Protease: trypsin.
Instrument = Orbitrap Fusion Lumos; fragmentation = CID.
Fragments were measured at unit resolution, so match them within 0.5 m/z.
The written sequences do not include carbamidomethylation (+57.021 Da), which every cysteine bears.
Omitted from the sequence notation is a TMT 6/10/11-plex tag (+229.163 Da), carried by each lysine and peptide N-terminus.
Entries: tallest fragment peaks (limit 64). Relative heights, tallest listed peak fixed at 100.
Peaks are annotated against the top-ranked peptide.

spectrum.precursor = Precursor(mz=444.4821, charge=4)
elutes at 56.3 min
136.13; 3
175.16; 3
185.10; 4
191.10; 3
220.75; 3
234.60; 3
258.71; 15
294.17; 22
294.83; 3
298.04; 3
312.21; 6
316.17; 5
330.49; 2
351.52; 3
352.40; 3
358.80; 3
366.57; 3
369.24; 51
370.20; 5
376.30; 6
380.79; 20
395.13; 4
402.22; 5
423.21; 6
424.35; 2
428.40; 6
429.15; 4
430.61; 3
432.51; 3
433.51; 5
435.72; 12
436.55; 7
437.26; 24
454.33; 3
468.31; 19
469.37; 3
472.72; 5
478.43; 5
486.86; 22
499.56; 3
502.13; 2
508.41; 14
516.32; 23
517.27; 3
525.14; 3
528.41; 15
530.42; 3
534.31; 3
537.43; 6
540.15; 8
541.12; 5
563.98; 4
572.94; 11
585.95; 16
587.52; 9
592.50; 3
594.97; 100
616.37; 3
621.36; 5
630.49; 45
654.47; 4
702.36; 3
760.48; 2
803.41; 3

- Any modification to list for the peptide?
  Nope.

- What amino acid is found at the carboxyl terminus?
  Arginine, i.e. R.

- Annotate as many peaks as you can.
  * 175.16 = y1+
* 312.21 = y2+
* 369.24 = y3+
* 516.32 = y4+
* 258.71 = y4++
* 587.52 = y5+
* 702.36 = y6+
* 803.41 = y7+
* 402.22 = y7++
* 508.41 = y9++
* 572.94 = y10++
* 654.47 = y11++
* 468.31 = b2+
* 760.48 = b4+
* 380.79 = b4++
* 437.26 = b5++
* 486.86 = b6++
* 537.43 = b7++
* 594.97 = b8++
* 630.49 = b9++
* 585.95 = b8-H2O++
* 294.17 = y2-H2O+ or y5++
* 528.41 = b7-H2O++ or b12-H2O+++
* 136.13 = immonium Y
* 370.20 = y3+ M+1
* 469.37 = b2+ M+1
* 517.27 = y4+ M+1

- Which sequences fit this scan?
  THYELVTDAFGHR (confidence 99%)

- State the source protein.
  RNA-binding protein 15 (RBM15, Q96T37), residues 544 to 556.